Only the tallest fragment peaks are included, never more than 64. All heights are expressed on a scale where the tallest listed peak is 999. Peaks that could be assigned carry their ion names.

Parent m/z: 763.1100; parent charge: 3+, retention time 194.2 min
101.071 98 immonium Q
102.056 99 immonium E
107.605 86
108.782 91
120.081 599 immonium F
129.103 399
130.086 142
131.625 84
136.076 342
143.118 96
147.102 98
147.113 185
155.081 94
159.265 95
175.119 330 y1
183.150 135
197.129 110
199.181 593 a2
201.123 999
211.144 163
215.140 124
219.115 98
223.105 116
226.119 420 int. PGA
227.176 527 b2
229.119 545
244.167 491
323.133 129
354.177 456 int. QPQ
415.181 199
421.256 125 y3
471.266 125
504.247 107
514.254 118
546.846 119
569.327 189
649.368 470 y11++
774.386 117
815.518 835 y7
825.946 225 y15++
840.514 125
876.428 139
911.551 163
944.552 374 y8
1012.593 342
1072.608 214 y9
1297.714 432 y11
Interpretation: LILSPLPGAQPQQEPLALVFR (90%)
Modified residues: none | Calculated monoisotopic mass: 2286.3100 Da | Precursor mass error: -0.8 ppm | Matched intensity: 48% | Backbone bonds with an ion: 8 of 20 | From protein: Endonuclease 8-like 1 (NEIL1, Q96FI4) | Location: 58-78 | Species: Homo sapiens | Precursor neutral mass: 2286.308 Da | Order not shown by the fragments: L3-L6, P7-Q10, P11-Q12, P15-L18, V19-F20

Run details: Sample species: Homo sapiens. Experimental condition: material: prostate tissue, formalin-fixed paraffin-embedded; method: Super-SILAC spike-in standard, SAX fractionation, Q Exactive; extract: whole cell protein extract, FASP digest. Protease: trypsin. The fragmentation method was HCD.